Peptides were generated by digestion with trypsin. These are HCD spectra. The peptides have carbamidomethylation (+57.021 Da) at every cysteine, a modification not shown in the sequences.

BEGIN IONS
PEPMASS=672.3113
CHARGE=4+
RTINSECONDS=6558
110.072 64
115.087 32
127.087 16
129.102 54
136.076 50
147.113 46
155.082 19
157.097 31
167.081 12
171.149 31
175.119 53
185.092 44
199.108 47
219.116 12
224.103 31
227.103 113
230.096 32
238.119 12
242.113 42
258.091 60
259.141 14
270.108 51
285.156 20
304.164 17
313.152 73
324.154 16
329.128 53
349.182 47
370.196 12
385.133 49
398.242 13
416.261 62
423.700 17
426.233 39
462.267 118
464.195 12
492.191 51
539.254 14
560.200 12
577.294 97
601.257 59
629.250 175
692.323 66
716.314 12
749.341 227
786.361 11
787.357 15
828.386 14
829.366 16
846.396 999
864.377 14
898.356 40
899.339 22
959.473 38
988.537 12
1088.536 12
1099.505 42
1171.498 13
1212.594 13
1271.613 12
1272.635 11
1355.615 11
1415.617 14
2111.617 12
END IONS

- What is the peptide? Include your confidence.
  1. PCAYHPGDKYPEPSGALPGDDLSSR - secure, 99%

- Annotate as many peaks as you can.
  H immonium at 110.072, int(PG-CO) at 127.087, Y immonium at 136.076, int(PG) at 155.082, int(PS-CO) at 157.097, int(PS-H2O) at 167.081, y1 at 175.119, int(PS) at 185.092, int(PE-CO) at 199.108, int(PSG-H2O) at 224.103, int(PE) at 227.103, a2 at 230.096, int(PSG) at 242.113, b2 at 258.091, int(PGD) at 270.108, int(PSGA) at 313.152, int(PEP) at 324.154, b3 at 329.128, y3 at 349.182, int(PGDD) at 385.133, y8²⁺ at 423.700, int(PSGAL) at 426.233, y4 at 462.267, a4 at 464.195, b4 at 492.191, y5 at 577.294, a5 at 601.257, b5 at 629.250, y6 at 692.323, y7 at 749.341, y8-H2O at 828.386, y8-NH3 at 829.366, y8 at 846.396, b16²⁺ at 864.377, b8 at 898.356, y9 at 959.473, b10-H2O at 1171.498, y13 at 1271.613, b12 at 1415.617

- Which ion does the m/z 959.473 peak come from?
  It is y9 at m/z 959.473: the last 9 residues (LPGDDLSSR), charge 1+.